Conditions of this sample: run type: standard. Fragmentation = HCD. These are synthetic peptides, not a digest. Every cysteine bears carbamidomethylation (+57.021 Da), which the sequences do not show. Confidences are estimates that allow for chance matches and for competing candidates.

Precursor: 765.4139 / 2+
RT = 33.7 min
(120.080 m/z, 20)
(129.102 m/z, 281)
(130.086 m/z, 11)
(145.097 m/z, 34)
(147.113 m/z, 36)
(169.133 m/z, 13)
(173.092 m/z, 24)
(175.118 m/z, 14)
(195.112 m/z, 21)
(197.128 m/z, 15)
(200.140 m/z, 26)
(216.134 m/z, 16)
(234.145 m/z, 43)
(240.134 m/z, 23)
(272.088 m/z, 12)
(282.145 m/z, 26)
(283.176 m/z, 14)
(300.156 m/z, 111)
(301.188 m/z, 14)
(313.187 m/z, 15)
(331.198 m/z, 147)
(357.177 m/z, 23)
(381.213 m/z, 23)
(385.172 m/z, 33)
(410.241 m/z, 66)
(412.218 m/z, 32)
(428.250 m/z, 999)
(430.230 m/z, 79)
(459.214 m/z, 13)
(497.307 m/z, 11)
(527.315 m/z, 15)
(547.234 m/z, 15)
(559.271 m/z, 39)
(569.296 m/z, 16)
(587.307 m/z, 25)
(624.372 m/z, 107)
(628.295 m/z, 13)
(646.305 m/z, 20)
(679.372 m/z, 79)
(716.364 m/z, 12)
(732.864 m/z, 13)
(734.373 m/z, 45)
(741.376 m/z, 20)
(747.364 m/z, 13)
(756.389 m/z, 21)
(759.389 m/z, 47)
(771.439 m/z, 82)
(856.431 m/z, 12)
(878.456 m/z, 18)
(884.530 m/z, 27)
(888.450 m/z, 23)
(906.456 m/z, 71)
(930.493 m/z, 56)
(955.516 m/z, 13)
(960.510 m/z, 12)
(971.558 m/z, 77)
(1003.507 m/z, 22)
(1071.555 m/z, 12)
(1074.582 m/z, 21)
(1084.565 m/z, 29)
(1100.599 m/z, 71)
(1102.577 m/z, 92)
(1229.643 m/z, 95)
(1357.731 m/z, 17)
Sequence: TAKEESLFPVPPSK (confidence 0.99)
Mods: none | Formula: C70H112N16O22 | Precursor error: -0.3 ppm | Share of listed intensity explained: 85% | Bond coverage: 12 of 13
Peak labels:
(120.080 m/z, 20) = imm. F
(129.102 m/z, 281) = y1-H2O
(130.086 m/z, 11) = y1-NH3
(145.097 m/z, 34) = a2
(147.113 m/z, 36) = y1
(169.133 m/z, 13) = int PV-CO
(173.092 m/z, 24) = b2
(175.118 m/z, 14) = none
(195.112 m/z, 21) = int PP
(197.128 m/z, 15) = int PV
(200.140 m/z, 26) = int AK
(216.134 m/z, 16) = y2-H2O
(234.145 m/z, 43) = y2
(240.134 m/z, 23) = none
(272.088 m/z, 12) = none
(282.145 m/z, 26) = int PPS
(283.176 m/z, 14) = b3-H2O
(300.156 m/z, 111) = none
(301.188 m/z, 14) = b3
(313.187 m/z, 15) = y3-H2O
(331.198 m/z, 147) = y3
(357.177 m/z, 23) = none
(381.213 m/z, 23) = int VPPS
(385.172 m/z, 33) = none
(410.241 m/z, 66) = y4-H2O
(412.218 m/z, 32) = b4-H2O
(428.250 m/z, 999) = y4
(430.230 m/z, 79) = b4
(459.214 m/z, 13) = none
(497.307 m/z, 11) = none
(527.315 m/z, 15) = y5
(547.234 m/z, 15) = none
(559.271 m/z, 39) = b5
(569.296 m/z, 16) = none
(587.307 m/z, 25) = none
(624.372 m/z, 107) = y6
(628.295 m/z, 13) = b6-H2O
(646.305 m/z, 20) = b6
(679.372 m/z, 79) = y12++
(716.364 m/z, 12) = none
(732.864 m/z, 13) = none
(734.373 m/z, 45) = none
(741.376 m/z, 20) = b7-H2O
(747.364 m/z, 13) = none
(756.389 m/z, 21) = none
(759.389 m/z, 47) = b7
(771.439 m/z, 82) = y7
(856.431 m/z, 12) = none
(878.456 m/z, 18) = a8
(884.530 m/z, 27) = y8
(888.450 m/z, 23) = b8-H2O
(906.456 m/z, 71) = b8
(930.493 m/z, 56) = none
(955.516 m/z, 13) = none
(960.510 m/z, 12) = none
(971.558 m/z, 77) = y9
(1003.507 m/z, 22) = b9
(1071.555 m/z, 12) = none
(1074.582 m/z, 21) = a10
(1084.565 m/z, 29) = b10-H2O
(1100.599 m/z, 71) = y10
(1102.577 m/z, 92) = b10
(1229.643 m/z, 95) = y11
(1357.731 m/z, 17) = y12